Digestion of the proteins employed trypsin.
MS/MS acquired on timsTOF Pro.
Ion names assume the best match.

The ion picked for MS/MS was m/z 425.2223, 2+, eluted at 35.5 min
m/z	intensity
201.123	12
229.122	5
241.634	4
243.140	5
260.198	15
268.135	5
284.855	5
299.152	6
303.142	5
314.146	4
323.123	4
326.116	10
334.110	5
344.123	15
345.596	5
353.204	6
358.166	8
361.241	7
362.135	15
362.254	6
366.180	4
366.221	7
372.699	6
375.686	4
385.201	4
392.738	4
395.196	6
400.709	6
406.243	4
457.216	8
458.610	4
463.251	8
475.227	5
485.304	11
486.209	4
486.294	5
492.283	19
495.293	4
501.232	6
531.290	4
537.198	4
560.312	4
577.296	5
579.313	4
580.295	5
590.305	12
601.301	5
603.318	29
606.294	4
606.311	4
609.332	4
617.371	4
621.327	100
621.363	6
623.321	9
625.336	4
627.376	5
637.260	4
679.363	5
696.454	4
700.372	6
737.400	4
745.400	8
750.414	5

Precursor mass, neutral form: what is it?
With 1.00728 as the proton mass, (m/z − 1.00728) × 2 = 848.430 Da.

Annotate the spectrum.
[(260.198, "y2"), (361.241, "y3"), (492.283, "y4"), (621.327, "y5"), (229.122, "b2"), (358.166, "b3"), (603.318, "y5-H2O"), (201.123, "a2"), (475.227, "internal IEMT")]

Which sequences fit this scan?
#1 DIEMTLK | 0.90

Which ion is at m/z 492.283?
m/z 492.283, ion y4, the last 4 residues (MTLK), charge 1+.

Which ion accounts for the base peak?
m/z 621.327 is identified as y5, representing the last 5 residues (EMTLK), charge 1+.

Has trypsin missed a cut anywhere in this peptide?
No site was missed.

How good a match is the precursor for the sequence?
The error is -1.5 ppm, given a calculated m/z of 425.2230.